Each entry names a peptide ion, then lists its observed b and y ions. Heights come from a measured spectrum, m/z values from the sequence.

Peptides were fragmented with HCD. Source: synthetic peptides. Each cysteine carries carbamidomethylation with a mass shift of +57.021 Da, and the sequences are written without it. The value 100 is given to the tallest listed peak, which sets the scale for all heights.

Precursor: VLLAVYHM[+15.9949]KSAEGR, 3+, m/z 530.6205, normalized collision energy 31
175.119, 2 [y1]
181.095, 1 [y3^2+]
213.160, 44 [b2]
232.140, 10 [y2]
324.177, 1 [y6^2+]
326.244, 6 [b3]
361.183, 1 [y3]
397.281, 3 [b4]
397.695, 3 [y7^2+]
432.220, 3 [y4]
466.224, 15 [y8^2+]
496.349, 1 [b5]
519.252, 8 [y5]
547.756, 24 [y9^2+]
597.290, 25 [y10^2+]
632.809, 60 [y11^2+]
647.347, 7 [y6]
689.351, 100 [y12^2+]
745.893, 17 [y13^2+]
794.383, 6 [y7]
931.441, 5 [y8]
1094.505, 2 [y9]
1193.573, 1 [y10]

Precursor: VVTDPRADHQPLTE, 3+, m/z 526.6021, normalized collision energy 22
148.060, 17 [y1]
199.144, 33 [b2]
249.108, 7 [y2]
300.192, 2 [b3]
415.219, 16 [b4]
459.245, 7 [y4]
560.281, 5 [b10^2+]
582.294, 93 [y10^2+]
639.807, 3 [y11^2+]
665.349, 10 [b12^2+]
690.331, 100 [y12^2+]
715.873, 7 [b13^2+]
739.865, 15 [y13^2+]

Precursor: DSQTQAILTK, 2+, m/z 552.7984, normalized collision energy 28
147.113, 16 [y1]
203.066, 22 [b2]
248.160, 34 [y2]
331.125, 8 [b3]
337.216, 1 [y6^2+]
361.245, 52 [y3]
387.740, 1 [y7^2+]
432.173, 13 [b4]
451.769, 12 [y8^2+]
474.329, 19 [y4]
495.285, 2 [y9^2+]
545.366, 41 [y5]
560.231, 2 [b5]
631.268, 10 [b6]
673.424, 41 [y6]
744.352, 7 [b7]
774.472, 100 [y7]
857.436, 2 [b8]
902.531, 20 [y8]
958.484, 1 [b9]

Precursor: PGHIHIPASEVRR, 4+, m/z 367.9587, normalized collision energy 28
175.119, 11 [y1]
215.648, 10 [y3^2+]
271.645, 13 [b5^2+]
272.156, 7 [y7^3+]
292.140, 6 [b3]
328.187, 7 [b6^2+]
359.204, 6 [y6^2+]
405.224, 5 [b4]
407.730, 100 [y7^2+]
438.918, 4 [y11^3+]
457.925, 6 [y12^3+]
464.272, 9 [y8^2+]
532.802, 6 [y9^2+]
542.283, 21 [b5]
589.344, 6 [y10^2+]

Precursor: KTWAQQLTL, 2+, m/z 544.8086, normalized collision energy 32
132.102, 42 [y1]
230.150, 12 [b2]
233.150, 100 [y2]
308.166, 25 [b5^2+]
346.234, 2 [y3]
372.195, 25 [b6^2+]
416.229, 11 [b3]
428.737, 4 [b7^2+]
474.292, 3 [y4]
479.261, 27 [b8^2+]
487.266, 22 [b4]
602.351, 1 [y5]
615.325, 41 [b5]
743.383, 81 [b6]
856.468, 53 [b7]
957.515, 15 [b8]

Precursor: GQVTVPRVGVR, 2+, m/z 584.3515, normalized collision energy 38
175.119, 48 [y1]
186.087, 100 [b2]
285.156, 19 [b3]
331.209, 4 [y3]
342.219, 12 [y6^2+]
386.203, 12 [b4]
391.753, 7 [y7^2+]
430.277, 8 [y4]
442.277, 8 [y8^2+]
485.272, 1 [b5]
491.811, 10 [y9^2+]
555.841, 3 [y10^2+]
683.431, 17 [y6]
738.426, 2 [b7]
782.500, 4 [y7]
883.547, 10 [y8]
894.516, 3 [b9]
982.616, 4 [y9]
993.584, 11 [b10]

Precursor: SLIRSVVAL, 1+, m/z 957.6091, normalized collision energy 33
201.123, 53 [b2]
314.207, 32 [b3]
470.309, 100 [b4]
557.341, 24 [b5]
644.409, 21 [y6]
656.409, 15 [b6]
755.477, 34 [b7]
757.493, 13 [y7]
826.515, 70 [b8]

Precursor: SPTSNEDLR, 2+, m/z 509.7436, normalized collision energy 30
175.119, 36 [y1]
185.092, 47 [b2]
286.140, 15 [b3]
288.203, 100 [y2]
403.230, 13 [y3]
466.228, 88 [y8^2+]
532.273, 16 [y4]
646.315, 37 [y5]
731.284, 10 [b7]
733.348, 80 [y6]
834.395, 90 [y7]